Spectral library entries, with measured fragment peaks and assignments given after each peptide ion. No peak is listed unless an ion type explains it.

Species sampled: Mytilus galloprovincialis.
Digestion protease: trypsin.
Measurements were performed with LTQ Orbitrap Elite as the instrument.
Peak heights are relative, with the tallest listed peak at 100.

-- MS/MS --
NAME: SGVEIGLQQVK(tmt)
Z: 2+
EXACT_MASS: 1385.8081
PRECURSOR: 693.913
          MZ    Abundance        label
--------------------------------------
     230.170           54      tag ion
     244.129           45           b3
     345.178           11           a4
     373.172           23           b4
     376.276          100           y1
     475.344           50           y2
     586.380            9       y3-NH3
     603.403           40           y3
     714.438           15       y4-NH3
     731.462           43           y4
     844.546           25           y5
     901.566           73           y6
Est. probability: 0.99

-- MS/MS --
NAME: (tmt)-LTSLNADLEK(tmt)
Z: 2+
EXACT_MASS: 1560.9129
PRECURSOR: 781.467
          MZ    Abundance        label
--------------------------------------
     230.170          100      tag ion
     315.259           34           a1
     343.253           26           b1
     376.276           29           y1
     444.301           22           b2
     531.334           27           b3
     618.399           36           y3
     758.459           17           b5
     804.463           11           y5
     918.504           15           y6
     944.520           43           b7
Est. probability: 0.99